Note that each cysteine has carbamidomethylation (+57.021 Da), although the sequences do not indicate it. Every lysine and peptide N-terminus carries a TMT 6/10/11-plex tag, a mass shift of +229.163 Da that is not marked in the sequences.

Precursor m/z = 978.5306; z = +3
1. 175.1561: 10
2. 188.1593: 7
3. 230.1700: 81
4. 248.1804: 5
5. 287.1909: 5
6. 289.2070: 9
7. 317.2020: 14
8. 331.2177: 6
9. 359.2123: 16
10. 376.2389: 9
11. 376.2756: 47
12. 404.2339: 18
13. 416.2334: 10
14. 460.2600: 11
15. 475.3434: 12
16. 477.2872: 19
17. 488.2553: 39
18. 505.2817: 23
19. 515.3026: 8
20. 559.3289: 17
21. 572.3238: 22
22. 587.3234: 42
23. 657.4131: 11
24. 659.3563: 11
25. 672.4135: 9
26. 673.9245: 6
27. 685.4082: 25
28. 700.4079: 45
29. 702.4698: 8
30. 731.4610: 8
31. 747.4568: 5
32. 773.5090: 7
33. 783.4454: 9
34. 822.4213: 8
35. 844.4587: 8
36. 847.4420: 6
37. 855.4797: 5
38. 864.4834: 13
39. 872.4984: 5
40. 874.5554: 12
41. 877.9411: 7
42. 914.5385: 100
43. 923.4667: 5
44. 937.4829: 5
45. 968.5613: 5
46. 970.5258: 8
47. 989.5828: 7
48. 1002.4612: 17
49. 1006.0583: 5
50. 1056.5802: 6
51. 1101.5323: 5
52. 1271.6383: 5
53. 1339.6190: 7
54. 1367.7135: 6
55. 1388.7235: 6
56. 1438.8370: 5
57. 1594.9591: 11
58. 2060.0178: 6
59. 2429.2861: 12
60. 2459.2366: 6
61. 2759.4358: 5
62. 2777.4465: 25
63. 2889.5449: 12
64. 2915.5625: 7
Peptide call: SSTPGYTATEDTFKDTANLVK
Certainty: 99%
Mods: only the fixed ones
Error: +2.1 ppm
Taxon: Mus musculus
Identified fragments: whole tag 230.17; a1 289.21; b1 317.20; a2 376.24; y1 376.28; b2 404.23; y2 475.34; a3 477.29; b3 505.28; b5 659.36; y8^2+ 673.92; y4 702.47; y9^2+ 747.46; y5 773.51; b6 822.42; y6 874.56; b7 923.47; y7 989.58; y14^2+ 1006.06; y15^2+ 1056.58; b11 1339.62; y10 1594.96; b15 2060.02; y18 2429.29; b19 2459.24

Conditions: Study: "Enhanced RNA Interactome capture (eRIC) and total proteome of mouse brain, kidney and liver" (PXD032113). This sample is of Mus musculus origin. Recorded for this sample: strain: C57BL/6J; genotype: wild type. Peptides were produced with trypsin as the protease. Measured on Orbitrap Fusion Lumos.